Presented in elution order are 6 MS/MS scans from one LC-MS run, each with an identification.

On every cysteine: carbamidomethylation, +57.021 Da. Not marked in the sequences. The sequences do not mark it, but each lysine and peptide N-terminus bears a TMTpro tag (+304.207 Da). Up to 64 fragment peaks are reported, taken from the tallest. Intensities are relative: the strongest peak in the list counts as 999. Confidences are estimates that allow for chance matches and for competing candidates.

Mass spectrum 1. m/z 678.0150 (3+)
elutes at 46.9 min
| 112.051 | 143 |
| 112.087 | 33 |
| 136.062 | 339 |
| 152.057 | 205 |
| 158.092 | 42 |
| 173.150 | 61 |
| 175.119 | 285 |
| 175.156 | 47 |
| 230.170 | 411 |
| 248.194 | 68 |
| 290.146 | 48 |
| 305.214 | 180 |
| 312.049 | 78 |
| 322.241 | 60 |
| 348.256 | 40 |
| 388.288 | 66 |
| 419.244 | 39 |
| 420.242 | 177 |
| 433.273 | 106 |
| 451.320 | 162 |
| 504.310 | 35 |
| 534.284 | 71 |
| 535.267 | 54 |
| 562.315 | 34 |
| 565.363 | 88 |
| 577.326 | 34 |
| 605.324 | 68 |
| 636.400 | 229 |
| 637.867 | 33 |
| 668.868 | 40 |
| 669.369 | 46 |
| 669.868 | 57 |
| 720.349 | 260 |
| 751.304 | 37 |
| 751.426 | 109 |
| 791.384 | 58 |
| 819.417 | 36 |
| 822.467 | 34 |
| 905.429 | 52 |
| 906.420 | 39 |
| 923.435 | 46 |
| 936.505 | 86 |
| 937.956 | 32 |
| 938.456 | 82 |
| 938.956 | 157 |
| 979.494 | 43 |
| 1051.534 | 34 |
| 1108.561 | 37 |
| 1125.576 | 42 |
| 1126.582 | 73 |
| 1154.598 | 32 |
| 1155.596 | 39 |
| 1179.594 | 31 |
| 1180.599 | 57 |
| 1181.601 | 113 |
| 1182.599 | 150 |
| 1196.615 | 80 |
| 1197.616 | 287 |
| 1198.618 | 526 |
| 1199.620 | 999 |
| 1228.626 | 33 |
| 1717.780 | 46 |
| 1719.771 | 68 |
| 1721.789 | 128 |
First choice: QAEKSETACEDR
Posterior probability: 90%
Other candidates: none found
Modifications: only the fixed ones; Share of listed intensity explained: 11%; Bonds covered: 5 of 11; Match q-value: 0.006; Taxon: Homo sapiens; Measured neutral mass: 2031.023 Da
Fragment ions: y1 175.119, y2 290.146, y6 751.304, b1 433.273, b2 504.310, y1-NH3 158.092, y11-H2O²⁺ 791.384, imm R-NH3 112.087, intact tag 305.214

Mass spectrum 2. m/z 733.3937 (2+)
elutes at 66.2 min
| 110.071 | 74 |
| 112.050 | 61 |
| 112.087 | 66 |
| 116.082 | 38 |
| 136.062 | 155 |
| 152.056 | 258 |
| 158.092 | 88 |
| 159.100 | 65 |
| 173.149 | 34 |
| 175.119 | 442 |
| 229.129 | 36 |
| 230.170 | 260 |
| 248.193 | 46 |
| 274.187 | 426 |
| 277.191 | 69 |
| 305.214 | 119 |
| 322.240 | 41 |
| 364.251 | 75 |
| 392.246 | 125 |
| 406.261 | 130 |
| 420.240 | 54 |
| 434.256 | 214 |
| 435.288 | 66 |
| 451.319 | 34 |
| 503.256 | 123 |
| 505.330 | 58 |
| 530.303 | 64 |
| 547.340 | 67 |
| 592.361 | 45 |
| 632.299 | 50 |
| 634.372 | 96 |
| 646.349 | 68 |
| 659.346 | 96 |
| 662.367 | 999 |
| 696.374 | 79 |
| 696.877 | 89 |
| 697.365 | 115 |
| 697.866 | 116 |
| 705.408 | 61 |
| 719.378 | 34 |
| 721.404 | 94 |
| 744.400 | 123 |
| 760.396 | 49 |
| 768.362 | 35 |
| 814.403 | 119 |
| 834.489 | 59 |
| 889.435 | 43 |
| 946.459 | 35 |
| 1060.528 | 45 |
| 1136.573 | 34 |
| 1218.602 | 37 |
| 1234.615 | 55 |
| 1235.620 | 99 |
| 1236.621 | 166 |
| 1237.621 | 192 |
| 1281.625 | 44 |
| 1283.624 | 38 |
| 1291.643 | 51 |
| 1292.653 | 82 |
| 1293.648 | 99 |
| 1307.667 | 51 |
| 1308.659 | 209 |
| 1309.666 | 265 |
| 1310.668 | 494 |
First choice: TSVLEESGPSR
Posterior probability: 85%
Other candidates: none found
Modifications: only the fixed ones; Share of listed intensity explained: 15%; Bonds covered: 5 of 10; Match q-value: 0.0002; Taxon: Homo sapiens; Measured neutral mass: 1464.773 Da
Fragment ions: y1 175.119, y5 503.256, y6 632.299, y10 1060.528, b1 406.261, b3 592.361, b5 834.489, y1-NH3 158.092, imm R-NH3 112.087, intact tag 305.214

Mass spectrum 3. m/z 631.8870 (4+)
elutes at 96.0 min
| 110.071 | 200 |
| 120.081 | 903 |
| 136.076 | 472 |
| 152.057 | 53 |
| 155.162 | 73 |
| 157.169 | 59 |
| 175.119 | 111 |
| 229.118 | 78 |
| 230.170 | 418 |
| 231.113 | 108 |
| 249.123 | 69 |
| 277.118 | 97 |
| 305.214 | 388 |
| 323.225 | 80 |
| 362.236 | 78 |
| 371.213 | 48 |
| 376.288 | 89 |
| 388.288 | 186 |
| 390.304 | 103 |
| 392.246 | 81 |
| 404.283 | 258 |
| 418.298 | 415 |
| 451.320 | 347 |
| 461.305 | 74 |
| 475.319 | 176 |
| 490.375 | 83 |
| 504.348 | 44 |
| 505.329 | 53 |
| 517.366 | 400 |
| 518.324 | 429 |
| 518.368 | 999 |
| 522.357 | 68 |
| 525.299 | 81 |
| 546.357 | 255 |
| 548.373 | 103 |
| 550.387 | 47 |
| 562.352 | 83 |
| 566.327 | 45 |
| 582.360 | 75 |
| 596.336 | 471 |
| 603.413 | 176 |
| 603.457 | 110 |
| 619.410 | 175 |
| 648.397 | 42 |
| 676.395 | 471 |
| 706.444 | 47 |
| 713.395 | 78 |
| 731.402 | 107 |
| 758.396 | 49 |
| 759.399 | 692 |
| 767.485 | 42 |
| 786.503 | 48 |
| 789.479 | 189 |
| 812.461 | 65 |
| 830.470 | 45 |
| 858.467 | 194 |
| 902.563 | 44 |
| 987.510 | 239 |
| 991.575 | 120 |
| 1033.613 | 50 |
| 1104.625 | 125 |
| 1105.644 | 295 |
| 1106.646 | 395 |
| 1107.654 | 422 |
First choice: SLGNILQAKPTSSPAK
Posterior probability: 90%
Other candidates: none found
Modifications: only the fixed ones; Share of listed intensity explained: 18%; Bonds covered: 11 of 15; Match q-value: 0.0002; Taxon: Homo sapiens; Measured neutral mass: 2523.519 Da
Fragment ions: y1 451.320, y2 522.357, y3 619.410, y4 706.444, y7 991.575, b1 392.246, b2 505.329, b3 562.352, b4 676.395, b5 789.479, b6 902.563, b9²⁺ 767.485, y2-H2O 504.348, a4 648.397, intact tag 305.214

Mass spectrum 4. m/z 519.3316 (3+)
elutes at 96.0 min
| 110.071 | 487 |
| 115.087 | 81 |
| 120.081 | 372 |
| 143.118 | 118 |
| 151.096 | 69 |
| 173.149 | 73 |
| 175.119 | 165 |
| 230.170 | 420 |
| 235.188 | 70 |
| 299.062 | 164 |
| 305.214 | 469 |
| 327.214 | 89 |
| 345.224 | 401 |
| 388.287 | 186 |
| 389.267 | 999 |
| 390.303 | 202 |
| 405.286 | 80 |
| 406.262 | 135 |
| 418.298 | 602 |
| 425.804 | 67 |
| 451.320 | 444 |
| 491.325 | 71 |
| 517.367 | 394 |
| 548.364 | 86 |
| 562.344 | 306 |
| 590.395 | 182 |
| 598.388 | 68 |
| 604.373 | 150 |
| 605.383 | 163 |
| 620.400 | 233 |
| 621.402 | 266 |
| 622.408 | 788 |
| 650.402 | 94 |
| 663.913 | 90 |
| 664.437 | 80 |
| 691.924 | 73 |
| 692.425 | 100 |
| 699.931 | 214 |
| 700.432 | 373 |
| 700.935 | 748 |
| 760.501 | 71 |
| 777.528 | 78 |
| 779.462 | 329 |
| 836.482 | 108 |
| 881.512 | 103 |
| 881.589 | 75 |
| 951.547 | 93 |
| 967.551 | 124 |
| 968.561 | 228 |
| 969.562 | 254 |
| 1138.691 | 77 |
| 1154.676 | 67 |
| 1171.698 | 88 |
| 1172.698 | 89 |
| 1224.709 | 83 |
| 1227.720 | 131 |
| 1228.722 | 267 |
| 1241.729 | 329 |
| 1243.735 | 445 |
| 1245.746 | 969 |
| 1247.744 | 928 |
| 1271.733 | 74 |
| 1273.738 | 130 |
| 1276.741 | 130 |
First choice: LVFDGLRK
Posterior probability: 99%
Other candidates: none found
Modifications: only the fixed ones; Share of listed intensity explained: 29%; Bonds covered: 6 of 7; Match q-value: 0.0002; Taxon: Homo sapiens; Measured neutral mass: 1554.973 Da
Fragment ions: y1 451.320, y4 777.528, y4²⁺ 389.267, y7 1138.691, b1 418.298, b2 517.367, b3 664.437, b4 779.462, b5 836.482, y2-NH3 590.395, y4-NH3 760.501, a1 390.303, internal GLR 327.214, imm F 120.081, intact tag 305.214

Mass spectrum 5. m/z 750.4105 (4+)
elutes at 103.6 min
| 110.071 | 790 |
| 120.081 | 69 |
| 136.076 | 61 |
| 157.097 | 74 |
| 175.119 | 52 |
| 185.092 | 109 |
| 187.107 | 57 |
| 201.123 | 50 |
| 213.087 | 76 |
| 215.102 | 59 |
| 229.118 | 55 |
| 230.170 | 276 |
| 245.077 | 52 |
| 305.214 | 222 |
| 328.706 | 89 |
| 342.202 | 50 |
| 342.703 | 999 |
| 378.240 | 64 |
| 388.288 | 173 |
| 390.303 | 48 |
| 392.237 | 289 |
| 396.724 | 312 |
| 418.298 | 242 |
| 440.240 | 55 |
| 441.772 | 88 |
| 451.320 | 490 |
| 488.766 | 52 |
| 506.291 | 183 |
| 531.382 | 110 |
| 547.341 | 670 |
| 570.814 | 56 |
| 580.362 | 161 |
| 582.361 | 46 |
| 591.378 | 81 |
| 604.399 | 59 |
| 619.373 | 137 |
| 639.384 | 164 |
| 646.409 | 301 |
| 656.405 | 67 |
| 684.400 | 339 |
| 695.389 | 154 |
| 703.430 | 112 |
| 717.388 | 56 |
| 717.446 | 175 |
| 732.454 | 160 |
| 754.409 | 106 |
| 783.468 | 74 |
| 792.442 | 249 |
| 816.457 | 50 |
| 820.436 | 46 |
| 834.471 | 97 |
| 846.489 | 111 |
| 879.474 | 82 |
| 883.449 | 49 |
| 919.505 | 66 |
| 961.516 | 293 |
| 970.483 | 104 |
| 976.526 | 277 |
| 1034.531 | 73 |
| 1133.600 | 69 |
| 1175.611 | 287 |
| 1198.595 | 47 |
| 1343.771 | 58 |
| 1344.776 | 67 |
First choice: LEHVVEEEKVDISEDGMK
Posterior probability: 99%
Other candidates: none found
Modifications: only the fixed ones; Share of listed intensity explained: 53%; Bonds covered: 14 of 17; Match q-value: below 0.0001; Taxon: Homo sapiens; Measured neutral mass: 2997.613 Da
Fragment ions: y1 451.320, y2 582.361, y3 639.384, y4 754.409, y5 883.449, y6 970.483, y8 1198.595, b1 418.298, b2 547.341, b3 684.400, b3²⁺ 342.703, b4 783.468, b4²⁺ 392.237, b5²⁺ 441.772, b6²⁺ 506.291, b7²⁺ 570.814, a1 390.303, a3 656.405, internal VD-CO 187.107, internal IS 201.123, internal VD 215.102, internal VE 229.118, internal ED 245.077, internal EEEK 820.436, imm H 110.071, intact tag 305.214
Further peaks fit a co-eluting peptide: LLDAEDVDVPSPDEK, 3+, precursor 750.74. Ions: b2 531.382, y2 580.362, b3 646.409, y3 695.389, b4 717.446, y4 792.442, b5 846.489, y5 879.474, b6 961.516, y6 976.526, b8 1175.611

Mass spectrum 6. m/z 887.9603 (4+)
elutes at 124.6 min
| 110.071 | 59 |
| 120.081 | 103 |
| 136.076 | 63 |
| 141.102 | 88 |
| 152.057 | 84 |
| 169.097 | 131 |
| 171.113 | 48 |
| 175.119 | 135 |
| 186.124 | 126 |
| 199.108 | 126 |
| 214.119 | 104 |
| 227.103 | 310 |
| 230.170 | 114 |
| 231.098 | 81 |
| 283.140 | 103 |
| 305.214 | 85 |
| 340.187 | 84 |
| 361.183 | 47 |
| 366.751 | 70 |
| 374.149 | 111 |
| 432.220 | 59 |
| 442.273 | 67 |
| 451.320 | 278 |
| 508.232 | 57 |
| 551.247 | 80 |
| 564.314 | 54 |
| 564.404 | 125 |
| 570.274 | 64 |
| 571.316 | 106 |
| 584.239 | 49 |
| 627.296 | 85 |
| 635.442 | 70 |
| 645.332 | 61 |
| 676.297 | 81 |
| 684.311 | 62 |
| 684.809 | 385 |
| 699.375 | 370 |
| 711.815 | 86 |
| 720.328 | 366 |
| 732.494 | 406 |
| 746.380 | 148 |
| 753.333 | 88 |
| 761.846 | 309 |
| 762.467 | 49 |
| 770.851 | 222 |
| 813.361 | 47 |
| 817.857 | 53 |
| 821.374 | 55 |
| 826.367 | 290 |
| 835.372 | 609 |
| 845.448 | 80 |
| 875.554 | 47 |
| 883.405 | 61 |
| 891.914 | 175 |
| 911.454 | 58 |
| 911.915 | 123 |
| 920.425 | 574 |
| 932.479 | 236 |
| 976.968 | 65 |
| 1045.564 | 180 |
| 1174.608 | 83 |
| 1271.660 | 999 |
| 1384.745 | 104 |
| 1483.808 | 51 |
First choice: HEQPDNNNDATELGILVIPEISVTNVAGER
Posterior probability: 99%
Other candidates: none found
Modifications: only the fixed ones; Share of listed intensity explained: 75%; Bonds covered: 25 of 29; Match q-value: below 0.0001; Taxon: Homo sapiens; Measured neutral mass: 3547.812 Da
Fragment ions: y1 175.119, y3 361.183, y4 432.220, y6 645.332, y7 746.380, y8 845.448, y9 932.479, y10 1045.564, y11 1174.608, y12 1271.660, y13 1384.745, y14 1483.808, b1 442.273, b2 571.316, b3 699.375, b5 911.454, b7²⁺ 570.274, b8²⁺ 627.296, b9²⁺ 684.809, b10²⁺ 720.328, b11²⁺ 770.851, b12²⁺ 835.372, b13²⁺ 891.914, b14²⁺ 920.425, b15²⁺ 976.968, b9-NH3²⁺ 676.297, b10-NH3²⁺ 711.815, b11-H2O²⁺ 761.846, b12-H2O²⁺ 826.367, b13-NH3²⁺ 883.405, b14-NH3²⁺ 911.915, internal LG 171.113, internal NV-CO 186.124, internal PE-CO 199.108, internal NV 214.119, internal PE 227.103, internal TE 231.098, internal IPE 340.187, imm H 110.071, intact tag 305.214

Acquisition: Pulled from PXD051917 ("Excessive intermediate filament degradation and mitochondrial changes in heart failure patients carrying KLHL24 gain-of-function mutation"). The sample was taken from Homo sapiens. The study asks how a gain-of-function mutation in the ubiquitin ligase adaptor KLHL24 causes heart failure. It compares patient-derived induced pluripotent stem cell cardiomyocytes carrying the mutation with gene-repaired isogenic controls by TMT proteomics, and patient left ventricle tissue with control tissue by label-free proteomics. Protein cleavage by trypsin. Run on Orbitrap Exploris 480, fragmented with HCD.